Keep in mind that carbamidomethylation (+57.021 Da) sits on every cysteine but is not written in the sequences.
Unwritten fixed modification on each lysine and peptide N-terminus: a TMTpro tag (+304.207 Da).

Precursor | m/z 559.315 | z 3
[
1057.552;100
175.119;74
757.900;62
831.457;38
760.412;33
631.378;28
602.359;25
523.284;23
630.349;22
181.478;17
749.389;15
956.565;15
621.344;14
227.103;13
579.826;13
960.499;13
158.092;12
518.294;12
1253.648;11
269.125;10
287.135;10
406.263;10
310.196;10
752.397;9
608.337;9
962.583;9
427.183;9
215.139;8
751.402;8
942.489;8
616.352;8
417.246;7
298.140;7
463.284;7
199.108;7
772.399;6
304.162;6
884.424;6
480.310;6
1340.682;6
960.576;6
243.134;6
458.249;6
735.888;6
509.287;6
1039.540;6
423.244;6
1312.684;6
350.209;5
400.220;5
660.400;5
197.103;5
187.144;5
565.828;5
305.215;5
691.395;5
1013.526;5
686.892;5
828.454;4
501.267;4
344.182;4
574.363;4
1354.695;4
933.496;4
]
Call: TGRPEAELTLER
How sure: 99%
Mods: only the fixed ones
Calculated mass: 1674.9225 Da
Share of listed intensity explained: 65%
Bond coverage: 10 of 11
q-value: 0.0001
Observed mass: 1674.923 Da
Assigned peaks: 158.092 y1-NH3 | 175.119 y1 | 187.144 LT-CO internal | 199.108 PE-CO internal | 215.139 LT internal | 227.103 PE internal | 243.134 EL internal | 287.135 y2-NH3 | 298.140 PEA internal | 304.162 y2 | 305.215 tag ion | 310.196 b3++ | 344.182 ELT internal | 350.209 b4-NH3++ | 400.220 y3-NH3 | 406.263 b1 | 417.246 y3 | 423.244 b5++ | 427.183 PEAE internal | 463.284 b2 | 501.267 y4-NH3 | 518.294 y4 | 523.284 b7++ | 579.826 b8++ | 602.359 b3-NH3 | 621.344 b9-H2O++ | 630.349 b9++ | 631.378 y5 | 686.892 b10++ | 828.454 b5-NH3 | 831.457 y7 | 942.489 y8-H2O | 960.499 y8 | 1039.540 y9-H2O | 1057.552 y9 | 1253.648 y11-NH3

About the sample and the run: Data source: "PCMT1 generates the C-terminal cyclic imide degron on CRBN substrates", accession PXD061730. Species in the dataset: Homo sapiens and Mus musculus. Sample conditions: run type: fraction series; material: hippocampus; tmt channels: wild type and Crbn knockout mice (4 each); fraction: 14. The protease here was trypsin. Spectra were recorded on Orbitrap Eclipse using HCD fragmentation.